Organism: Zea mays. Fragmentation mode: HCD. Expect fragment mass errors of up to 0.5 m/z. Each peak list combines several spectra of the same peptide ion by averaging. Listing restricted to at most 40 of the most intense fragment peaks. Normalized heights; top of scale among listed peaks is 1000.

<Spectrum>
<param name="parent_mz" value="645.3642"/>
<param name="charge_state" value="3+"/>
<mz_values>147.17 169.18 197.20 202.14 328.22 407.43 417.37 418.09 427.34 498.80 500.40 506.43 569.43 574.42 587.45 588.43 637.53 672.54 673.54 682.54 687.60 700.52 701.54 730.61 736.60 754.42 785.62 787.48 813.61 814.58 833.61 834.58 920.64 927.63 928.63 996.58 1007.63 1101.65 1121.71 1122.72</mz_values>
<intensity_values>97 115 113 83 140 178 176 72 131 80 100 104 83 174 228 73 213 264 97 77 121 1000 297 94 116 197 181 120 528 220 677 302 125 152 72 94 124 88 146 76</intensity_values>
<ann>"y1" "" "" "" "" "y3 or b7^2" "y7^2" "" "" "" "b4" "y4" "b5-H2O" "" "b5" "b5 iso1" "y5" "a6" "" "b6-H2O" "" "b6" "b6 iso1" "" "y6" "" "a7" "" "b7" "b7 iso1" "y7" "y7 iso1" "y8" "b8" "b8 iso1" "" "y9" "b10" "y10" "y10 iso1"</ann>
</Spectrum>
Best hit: TRLESLINSSPVMVFIK
Match confidence: 99%
Alternatives: none
Modified residues: none
Molecular formula: C87H148N22O25S
Theoretical neutral mass: 1933.0707 Da
Share of listed intensity explained: 78%
Order not fixed by the main ion series: T1-E4, V14-I16